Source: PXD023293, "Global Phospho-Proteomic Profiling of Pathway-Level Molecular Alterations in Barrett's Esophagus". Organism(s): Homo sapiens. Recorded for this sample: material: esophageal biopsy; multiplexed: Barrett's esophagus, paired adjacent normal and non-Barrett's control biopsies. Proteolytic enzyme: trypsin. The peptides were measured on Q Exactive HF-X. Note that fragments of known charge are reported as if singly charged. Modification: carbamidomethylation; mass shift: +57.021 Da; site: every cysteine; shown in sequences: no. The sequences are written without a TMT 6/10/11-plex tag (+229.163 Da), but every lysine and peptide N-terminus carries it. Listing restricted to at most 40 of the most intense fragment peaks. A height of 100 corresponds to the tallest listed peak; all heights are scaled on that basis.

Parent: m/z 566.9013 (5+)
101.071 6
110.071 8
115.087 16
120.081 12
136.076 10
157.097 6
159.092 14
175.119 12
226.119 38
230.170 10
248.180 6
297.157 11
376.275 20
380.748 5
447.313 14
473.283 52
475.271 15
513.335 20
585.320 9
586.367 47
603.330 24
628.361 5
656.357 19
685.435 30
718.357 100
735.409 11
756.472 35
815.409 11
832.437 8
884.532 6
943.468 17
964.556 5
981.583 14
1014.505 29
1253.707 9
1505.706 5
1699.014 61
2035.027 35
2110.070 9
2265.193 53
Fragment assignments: y1 = 376.275 | y2 = 447.313 | b13 = 2035.027 | y10-H2O++ = 718.357 | immonium H = 110.071 | immonium F = 120.081 | immonium Y = 136.076 | immonium W = 159.092 | cleaved tag = 230.170
Top hit: KYFLHDDRDDGVDYWAK (prob. 0.60)